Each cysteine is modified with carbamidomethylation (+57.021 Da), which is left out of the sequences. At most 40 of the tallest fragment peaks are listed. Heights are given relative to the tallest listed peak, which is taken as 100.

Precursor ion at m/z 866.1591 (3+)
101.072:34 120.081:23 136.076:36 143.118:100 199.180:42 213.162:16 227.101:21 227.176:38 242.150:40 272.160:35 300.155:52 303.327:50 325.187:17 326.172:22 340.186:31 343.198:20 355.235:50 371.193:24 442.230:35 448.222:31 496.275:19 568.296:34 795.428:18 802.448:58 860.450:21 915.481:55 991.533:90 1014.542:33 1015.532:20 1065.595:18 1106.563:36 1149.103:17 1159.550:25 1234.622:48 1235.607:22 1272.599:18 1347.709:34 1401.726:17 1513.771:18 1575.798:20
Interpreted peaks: 101.072 Imm-Q, 199.180 a2, 227.176 b2, 325.187 int(PVQ), 340.186 int(PEL), 343.198 int(QLT), 355.235 b3, 496.275 y8++, 568.296 int(PELLD), 795.428 y6, 991.533 y8, 1014.542 y17++, 1106.563 y9, 1234.622 y10, 1347.709 y11, 1575.798 y13
Best match: LIQLTPELLDIIQDPVQNHQLR, 90%
Mods: none | Theoretical neutral mass: 2595.4384 Da | Precursor error: +6.6 ppm | Matched intensity: 42% | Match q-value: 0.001 | Residues whose order the peaks leave open: L4-T5, P6-L9, D10-I11, P15-V16, Q17-R22

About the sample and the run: Protease: trypsin. The peptide ions were fragmented by HCD.